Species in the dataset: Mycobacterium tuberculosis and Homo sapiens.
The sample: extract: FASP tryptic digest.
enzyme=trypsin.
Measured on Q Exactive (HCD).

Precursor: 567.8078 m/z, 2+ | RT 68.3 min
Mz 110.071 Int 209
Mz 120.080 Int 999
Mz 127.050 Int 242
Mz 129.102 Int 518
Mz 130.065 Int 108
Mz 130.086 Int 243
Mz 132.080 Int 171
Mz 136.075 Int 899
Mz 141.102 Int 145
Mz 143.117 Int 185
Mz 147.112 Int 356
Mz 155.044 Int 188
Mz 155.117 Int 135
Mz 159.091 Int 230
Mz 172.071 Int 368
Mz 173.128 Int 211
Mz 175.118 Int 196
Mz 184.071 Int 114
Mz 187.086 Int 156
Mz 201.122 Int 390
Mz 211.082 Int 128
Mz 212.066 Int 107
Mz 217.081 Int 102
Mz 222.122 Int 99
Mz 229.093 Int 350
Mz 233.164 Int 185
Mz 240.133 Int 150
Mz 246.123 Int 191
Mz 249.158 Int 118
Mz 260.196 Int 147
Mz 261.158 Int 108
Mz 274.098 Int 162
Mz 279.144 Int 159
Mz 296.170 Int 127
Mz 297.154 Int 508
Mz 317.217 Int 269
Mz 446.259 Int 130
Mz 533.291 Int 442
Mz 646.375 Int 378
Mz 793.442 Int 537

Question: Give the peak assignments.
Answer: 147.112 is y1, 260.196 is y2, 317.217 is y3, 446.259 is y4, 533.291 is y5, 646.375 is y6, 793.442 is y7, 172.071 is b2, 229.093 is b3, 129.102 is y1-H2O, 130.086 is y1-NH3, 155.044 is b2-NH3, 211.082 is b3-H2O, 212.066 is b3-NH3, 173.128 is int(LS-CO), 201.122 is int(LS), 217.081 is int(SE), 233.164 is int(LF-CO), 261.158 is int(LF), 120.080 is F immonium

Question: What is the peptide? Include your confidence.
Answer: GNGLFLSEGLK (confident, 99%)

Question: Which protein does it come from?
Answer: Alpha-1-antitrypsin (SERPINA1, P01009, Homo sapiens), residues 139 to 149.